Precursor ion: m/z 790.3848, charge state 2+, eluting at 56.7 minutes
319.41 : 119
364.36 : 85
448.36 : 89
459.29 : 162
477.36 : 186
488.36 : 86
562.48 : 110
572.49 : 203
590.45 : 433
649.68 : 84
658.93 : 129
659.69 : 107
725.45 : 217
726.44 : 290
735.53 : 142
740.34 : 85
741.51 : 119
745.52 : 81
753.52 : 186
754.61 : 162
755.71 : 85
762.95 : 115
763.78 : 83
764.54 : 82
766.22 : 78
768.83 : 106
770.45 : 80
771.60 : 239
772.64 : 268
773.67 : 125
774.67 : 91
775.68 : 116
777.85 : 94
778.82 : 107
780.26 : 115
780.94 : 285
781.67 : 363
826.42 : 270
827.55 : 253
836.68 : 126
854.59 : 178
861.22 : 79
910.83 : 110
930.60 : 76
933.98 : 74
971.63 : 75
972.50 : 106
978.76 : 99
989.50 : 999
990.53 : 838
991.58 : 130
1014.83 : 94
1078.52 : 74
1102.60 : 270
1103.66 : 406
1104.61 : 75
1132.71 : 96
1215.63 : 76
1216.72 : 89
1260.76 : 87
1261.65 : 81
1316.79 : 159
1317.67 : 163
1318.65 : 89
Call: YVTLIYTNYEN[+0.9840]GK with an M+1 precursor, 0.70; or YVTLIYTN[+0.9840]YEN[+0.9840]GK, 0.10; or YVTLIYTN[+0.9840]YENGK with an M+1 precursor, 0.05
Species: Mus musculus
Measured neutral mass: 1578.755 Da (M+1 peak)
Annotation for the first candidate:
- y4, 448.36
- y6, 725.45
- y7, 826.42
- y8, 989.50
- y9, 1102.60
- y10, 1215.63
- y11, 1316.79
- y11(2+), 658.93
- b3, 364.36
- b4, 477.36
- b5, 590.45
- b6, 753.52
- b7, 854.59
- b10, 1260.76
- y8-18, 971.63
- y8-17, 972.50
- b4-18, 459.29
- b5-18, 572.49
- b6-18, 735.53
- a5, 562.48
- a9, 1103.66
- precursor-18(2+), 780.94
- b10 isotope, 1261.65
- y11 isotope, 1317.67

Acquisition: The analysed material came from Mus musculus. Experimental condition: run type: fraction series; material: brain; extract: whole proteome, in-gel tryptic digest; fraction: 11. Digestion was done with trypsin. Peptides were fragmented with CID and the spectra were recorded on LTQ Orbitrap. Expect fragment mass errors of up to 0.5 m/z.